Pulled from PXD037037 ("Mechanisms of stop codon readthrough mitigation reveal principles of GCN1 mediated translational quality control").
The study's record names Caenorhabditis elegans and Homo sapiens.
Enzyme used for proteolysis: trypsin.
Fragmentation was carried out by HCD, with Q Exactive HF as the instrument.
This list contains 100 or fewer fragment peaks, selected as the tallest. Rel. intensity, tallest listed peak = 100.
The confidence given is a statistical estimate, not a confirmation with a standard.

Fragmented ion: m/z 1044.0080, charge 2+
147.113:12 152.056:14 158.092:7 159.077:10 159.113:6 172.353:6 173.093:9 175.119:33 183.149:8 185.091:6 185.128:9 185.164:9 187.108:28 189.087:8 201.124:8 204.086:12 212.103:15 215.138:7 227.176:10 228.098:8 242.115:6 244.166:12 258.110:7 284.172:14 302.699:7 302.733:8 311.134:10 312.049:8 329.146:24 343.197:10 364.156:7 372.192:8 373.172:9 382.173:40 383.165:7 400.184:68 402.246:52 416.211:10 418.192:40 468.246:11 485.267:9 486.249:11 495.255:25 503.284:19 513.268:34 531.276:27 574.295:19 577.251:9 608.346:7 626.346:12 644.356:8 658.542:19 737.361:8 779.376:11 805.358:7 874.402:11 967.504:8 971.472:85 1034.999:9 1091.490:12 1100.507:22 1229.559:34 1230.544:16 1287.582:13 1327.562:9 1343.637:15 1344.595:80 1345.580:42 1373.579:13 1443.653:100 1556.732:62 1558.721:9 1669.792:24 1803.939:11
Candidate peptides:
#1 STGTAIIVDEEPHYGDINR - confident
Precursor error: +2.3 ppm | Explained intensity: 62% | From protein: PLD phosphodiesterase domain-containing protein (CELE_E04F6.4, Q19056) | Position in protein: 540-558
Annotation: y1 = 175.119, y3 = 402.246, y5 = 574.295, y6 = 737.361, y7 = 874.402, y8 = 971.472, y9 = 1100.507, y10 = 1229.559, y11 = 1344.595, y12 = 1443.653, y13 = 1556.732, y14 = 1669.792, b2 = 189.087, b5 = 418.192, b6 = 531.276, b7 = 644.356, y1-NH3 = 158.092, y11-NH3 = 1327.562, b3-H2O = 228.098, b4-H2O = 329.146, b5-H2O = 400.184, b6-H2O = 513.268, b7-H2O = 626.346, a6 = 503.284, prec-H2O++ = 1034.999, int(TG) = 159.077, int(TA) = 173.093, int(AI) = 185.128, int(II) = 227.176, int(GTAI) = 343.197